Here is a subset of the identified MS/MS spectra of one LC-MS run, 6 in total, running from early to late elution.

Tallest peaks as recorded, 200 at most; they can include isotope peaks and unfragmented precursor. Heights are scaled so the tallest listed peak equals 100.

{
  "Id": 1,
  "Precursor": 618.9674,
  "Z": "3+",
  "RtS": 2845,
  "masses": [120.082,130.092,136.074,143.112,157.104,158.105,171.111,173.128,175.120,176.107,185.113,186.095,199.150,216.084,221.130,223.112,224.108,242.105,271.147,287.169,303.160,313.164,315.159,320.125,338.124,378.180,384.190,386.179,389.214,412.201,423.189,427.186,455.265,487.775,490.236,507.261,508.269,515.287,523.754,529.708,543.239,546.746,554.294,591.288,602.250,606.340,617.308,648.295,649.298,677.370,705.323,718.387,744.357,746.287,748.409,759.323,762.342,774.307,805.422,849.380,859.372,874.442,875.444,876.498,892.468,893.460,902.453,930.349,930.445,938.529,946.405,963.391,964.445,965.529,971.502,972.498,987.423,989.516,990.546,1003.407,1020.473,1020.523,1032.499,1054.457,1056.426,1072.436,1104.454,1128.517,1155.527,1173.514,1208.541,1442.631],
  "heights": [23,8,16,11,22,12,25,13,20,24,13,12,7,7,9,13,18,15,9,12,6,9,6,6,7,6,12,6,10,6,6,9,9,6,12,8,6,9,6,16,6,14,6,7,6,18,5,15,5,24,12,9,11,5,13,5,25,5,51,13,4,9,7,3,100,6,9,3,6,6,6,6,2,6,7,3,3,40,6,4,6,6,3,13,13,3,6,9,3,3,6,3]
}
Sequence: VAILSYSTGNSGGGSDVDR
Confidence in the match: high, 90%
Next best: none
Interpreted peaks: {"175.120": "y1", "389.214": "y3", "648.295": "y6", "705.323": "y7", "762.342": "y8", "849.380": "y9", "1208.541": "y13", "171.111": "b2", "892.468": "b9", "946.405": "y10-NH3", "1003.407": "y11-NH3", "1104.454": "y12-NH3", "989.516": "b10-NH3", "136.074": "imm. Y", "649.298": "y6 13C"}

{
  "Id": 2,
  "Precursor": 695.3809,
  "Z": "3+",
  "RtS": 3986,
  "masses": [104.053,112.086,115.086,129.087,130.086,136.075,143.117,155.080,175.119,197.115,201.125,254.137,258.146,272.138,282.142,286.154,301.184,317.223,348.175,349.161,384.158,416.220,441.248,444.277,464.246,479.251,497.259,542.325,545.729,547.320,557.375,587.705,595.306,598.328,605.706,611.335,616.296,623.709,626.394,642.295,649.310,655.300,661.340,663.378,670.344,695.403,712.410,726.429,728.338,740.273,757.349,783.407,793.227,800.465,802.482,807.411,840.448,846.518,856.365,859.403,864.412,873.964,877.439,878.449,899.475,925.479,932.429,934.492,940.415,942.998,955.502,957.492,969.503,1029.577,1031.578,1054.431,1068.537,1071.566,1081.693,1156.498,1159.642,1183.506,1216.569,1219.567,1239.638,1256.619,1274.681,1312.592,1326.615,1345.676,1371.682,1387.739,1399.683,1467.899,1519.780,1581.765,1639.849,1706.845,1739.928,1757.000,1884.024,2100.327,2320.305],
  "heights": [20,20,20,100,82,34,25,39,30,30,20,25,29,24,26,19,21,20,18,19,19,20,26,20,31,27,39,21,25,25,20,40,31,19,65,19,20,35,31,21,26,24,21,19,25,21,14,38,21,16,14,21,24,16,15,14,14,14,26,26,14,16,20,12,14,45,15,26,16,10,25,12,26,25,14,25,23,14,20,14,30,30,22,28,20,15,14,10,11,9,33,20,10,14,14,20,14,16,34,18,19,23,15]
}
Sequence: AGAQGVGRLDMVEDRLVGIK
Confidence in the match: high, 90%
Next best: none
Interpreted peaks: {"317.223": "y3", "1159.642": "y10", "1274.681": "y11", "1387.739": "y12", "1757.000": "y16", "925.479": "b10", "1399.683": "b14", "969.503": "b19^2", "130.086": "y1-NH3", "1739.928": "y16-NH3", "934.492": "y17-NH3^2", "104.053": "imm. M", "112.086": "imm. R-NH3"}

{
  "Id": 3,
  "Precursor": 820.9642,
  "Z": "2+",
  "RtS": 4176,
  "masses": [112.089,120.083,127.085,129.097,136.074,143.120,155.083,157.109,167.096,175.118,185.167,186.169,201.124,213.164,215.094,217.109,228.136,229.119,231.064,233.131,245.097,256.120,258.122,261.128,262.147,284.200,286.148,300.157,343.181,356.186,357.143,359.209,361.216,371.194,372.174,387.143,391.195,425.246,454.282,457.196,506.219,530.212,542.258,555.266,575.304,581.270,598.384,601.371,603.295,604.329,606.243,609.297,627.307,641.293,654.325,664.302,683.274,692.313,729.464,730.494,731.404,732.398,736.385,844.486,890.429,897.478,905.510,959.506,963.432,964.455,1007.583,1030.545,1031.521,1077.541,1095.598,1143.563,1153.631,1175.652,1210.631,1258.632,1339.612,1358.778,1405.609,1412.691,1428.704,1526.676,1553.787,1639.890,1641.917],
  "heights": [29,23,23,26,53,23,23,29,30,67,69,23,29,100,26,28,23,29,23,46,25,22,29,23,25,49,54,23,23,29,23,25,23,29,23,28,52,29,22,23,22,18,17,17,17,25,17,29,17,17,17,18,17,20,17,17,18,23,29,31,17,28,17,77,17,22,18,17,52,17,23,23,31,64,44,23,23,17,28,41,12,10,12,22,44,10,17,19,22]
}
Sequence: VIAVDIADDKLELAR
Confidence in the match: very high, 99%
Next best: none
Interpreted peaks: {"175.118": "y1", "601.371": "y5", "729.464": "y6", "844.486": "y7", "959.506": "y8", "1030.545": "y9", "213.164": "b2", "284.200": "b3", "1153.631": "b11", "157.109": "y1-H2O", "185.167": "a2", "186.169": "a2 13C"}

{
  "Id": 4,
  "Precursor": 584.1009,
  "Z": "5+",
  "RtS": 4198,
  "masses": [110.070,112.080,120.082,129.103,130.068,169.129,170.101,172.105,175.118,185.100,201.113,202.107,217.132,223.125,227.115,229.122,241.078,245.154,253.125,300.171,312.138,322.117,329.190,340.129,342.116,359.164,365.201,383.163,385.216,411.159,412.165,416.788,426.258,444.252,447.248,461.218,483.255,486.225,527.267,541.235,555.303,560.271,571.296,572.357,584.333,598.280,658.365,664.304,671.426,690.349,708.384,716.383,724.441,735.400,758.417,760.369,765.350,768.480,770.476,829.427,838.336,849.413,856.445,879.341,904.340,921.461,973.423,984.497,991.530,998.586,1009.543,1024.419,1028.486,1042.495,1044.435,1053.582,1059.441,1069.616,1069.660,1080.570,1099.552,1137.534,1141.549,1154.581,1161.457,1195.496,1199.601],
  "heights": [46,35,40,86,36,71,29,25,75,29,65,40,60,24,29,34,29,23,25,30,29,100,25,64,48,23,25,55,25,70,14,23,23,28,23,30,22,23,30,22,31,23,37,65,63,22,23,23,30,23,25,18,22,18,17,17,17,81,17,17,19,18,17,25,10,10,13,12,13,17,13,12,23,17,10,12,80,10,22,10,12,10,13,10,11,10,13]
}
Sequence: SDHAPKPEDFAPVVEEVAETPVKTPAR
Confidence in the match: high, 90%
Next best: none
Interpreted peaks: {"175.118": "y1", "172.105": "y3^2", "444.252": "y4", "572.357": "y5", "671.426": "y6", "768.480": "y7", "998.586": "y9", "1069.616": "y10", "340.129": "b3", "411.159": "b4", "598.280": "b11^2", "426.258": "y8-H2O^2", "322.117": "b3-H2O", "312.138": "a3", "110.070": "imm. H", "120.082": "imm. F", "412.165": "b4 13C"}

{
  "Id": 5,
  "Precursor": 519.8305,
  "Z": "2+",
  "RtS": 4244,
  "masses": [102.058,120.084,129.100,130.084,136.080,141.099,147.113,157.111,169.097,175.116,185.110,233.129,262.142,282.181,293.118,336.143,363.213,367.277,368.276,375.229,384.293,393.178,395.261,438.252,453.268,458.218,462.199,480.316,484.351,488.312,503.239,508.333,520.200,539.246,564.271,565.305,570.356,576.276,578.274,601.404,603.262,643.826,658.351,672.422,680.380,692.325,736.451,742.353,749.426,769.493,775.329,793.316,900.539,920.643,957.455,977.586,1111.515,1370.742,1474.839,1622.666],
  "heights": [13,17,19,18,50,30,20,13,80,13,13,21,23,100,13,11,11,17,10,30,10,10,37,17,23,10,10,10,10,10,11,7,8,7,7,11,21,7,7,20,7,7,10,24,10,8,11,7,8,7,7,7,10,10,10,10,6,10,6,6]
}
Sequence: LGVPALIIDK
Confidence in the match: very high, 99%
Next best: none
Interpreted peaks: {"147.113": "y1", "262.142": "y2", "375.229": "y3", "488.312": "y4", "601.404": "y5", "672.422": "y6", "769.493": "y7", "130.084": "y1-NH3"}

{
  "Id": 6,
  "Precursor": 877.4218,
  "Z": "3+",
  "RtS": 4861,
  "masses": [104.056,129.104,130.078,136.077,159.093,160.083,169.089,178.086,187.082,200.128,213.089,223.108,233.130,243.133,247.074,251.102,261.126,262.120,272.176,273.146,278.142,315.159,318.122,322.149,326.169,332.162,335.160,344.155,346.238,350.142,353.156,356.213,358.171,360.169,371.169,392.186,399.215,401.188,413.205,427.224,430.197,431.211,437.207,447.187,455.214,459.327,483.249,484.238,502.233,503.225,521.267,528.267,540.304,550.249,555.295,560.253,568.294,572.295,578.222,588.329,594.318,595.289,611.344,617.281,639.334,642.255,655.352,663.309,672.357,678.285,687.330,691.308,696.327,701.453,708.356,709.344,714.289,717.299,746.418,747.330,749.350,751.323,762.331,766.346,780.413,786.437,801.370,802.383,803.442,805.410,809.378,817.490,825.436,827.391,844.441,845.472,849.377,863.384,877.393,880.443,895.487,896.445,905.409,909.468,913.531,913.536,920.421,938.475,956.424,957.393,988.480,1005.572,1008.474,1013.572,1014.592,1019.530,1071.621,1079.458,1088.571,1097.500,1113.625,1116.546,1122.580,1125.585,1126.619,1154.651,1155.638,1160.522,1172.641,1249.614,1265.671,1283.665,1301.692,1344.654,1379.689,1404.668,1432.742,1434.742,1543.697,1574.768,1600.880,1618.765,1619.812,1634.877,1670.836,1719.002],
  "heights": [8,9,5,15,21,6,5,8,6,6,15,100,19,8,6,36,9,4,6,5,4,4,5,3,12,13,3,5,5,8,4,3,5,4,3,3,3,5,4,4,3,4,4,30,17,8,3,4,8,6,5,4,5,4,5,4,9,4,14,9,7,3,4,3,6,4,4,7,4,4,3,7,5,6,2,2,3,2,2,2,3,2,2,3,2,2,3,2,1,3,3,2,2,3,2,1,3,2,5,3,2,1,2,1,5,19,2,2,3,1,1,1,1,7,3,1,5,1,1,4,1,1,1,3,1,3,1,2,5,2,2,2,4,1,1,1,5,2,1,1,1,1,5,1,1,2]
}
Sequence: SYAPYADMIWMETGTPDLELAKK
Confidence in the match: high, 90%
Next best: none
Interpreted peaks: {"346.238": "y3", "459.327": "y4", "701.453": "y6", "913.536": "y8", "1014.592": "y9", "1071.621": "y10", "1172.641": "y11", "1301.692": "y12", "1432.742": "y13", "251.102": "b2", "1154.651": "y11-H2O", "1155.638": "y11-NH3", "1283.665": "y12-H2O", "708.356": "y13-NH3^2", "401.188": "b4-H2O", "223.108": "a2", "326.169": "int(PDL)", "332.162": "int(YAP)", "431.211": "int(MIW)", "447.187": "int(PYAD)", "455.214": "int(PDLE)", "560.253": "int(IWME)", "568.294": "int(PDLEL)", "578.222": "int(PYADM)", "639.334": "int(PDLELA)", "691.308": "int(PYADMI)", "136.077": "imm. Y", "159.093": "imm. W"}

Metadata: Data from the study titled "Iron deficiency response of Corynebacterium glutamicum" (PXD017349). The analysed material came from Corynebacterium glutamicum ATCC 13032. Cells disrupted by bead beating; soluble proteins digested in solution with trypsin; ultrafiltered through a 10 kDa filter; nanoLC-MS/MS shotgun (DDA) and SWATH-MS on a TripleTOF 6600. The sample: strain: ATCC 13032; genotype: wild type; material: cells; medium: glucose minimal medium; time: late exponential phase; treatment: regular iron; dose: 36 µM iron. The protein sample was treated with trypsin for digestion. MS instrument: TripleTOF 6600.